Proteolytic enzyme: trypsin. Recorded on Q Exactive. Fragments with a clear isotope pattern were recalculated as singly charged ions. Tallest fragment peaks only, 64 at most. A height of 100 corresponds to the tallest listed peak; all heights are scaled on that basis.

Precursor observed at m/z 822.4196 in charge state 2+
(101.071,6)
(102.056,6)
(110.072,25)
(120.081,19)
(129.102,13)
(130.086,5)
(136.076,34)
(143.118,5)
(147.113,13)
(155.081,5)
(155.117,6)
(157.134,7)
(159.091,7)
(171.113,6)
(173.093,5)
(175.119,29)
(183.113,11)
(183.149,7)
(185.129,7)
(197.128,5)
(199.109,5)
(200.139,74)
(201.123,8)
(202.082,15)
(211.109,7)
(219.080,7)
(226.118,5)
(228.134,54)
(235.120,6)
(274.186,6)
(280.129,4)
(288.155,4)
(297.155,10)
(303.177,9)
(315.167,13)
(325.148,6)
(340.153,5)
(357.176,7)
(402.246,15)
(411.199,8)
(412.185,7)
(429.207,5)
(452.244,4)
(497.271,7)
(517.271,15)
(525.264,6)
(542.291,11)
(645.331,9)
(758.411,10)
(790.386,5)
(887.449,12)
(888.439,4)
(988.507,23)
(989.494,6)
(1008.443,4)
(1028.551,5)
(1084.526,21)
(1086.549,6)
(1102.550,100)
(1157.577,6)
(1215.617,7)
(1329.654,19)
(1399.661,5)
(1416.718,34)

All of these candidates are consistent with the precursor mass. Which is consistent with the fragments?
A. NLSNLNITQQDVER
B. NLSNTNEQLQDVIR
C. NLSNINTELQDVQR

The answer is C, NLSNINTELQDVQR.

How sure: 0.99
Peak assignments: 101.071 imm(Q); 102.056 imm(E); 175.119 y1; 183.113 LS-H2O internal; 200.139 a2; 201.123 LS internal; 202.082 SN internal; 211.109 b2-NH3; 228.134 b2; 297.155 b3-H2O; 303.177 y2; 315.167 b3; 357.176 LQD internal; 402.246 y3; 411.199 b4-H2O; 412.185 b4-NH3; 429.207 b4; 517.271 y4; 525.264 b5-NH3; 542.291 b5; 645.331 y5; 758.411 y6; 887.449 y7; 988.507 y8; 1084.526 y9-H2O; 1102.550 y9; 1215.617 y10; 1329.654 y11; 1399.661 y12-NH3; 1416.718 y12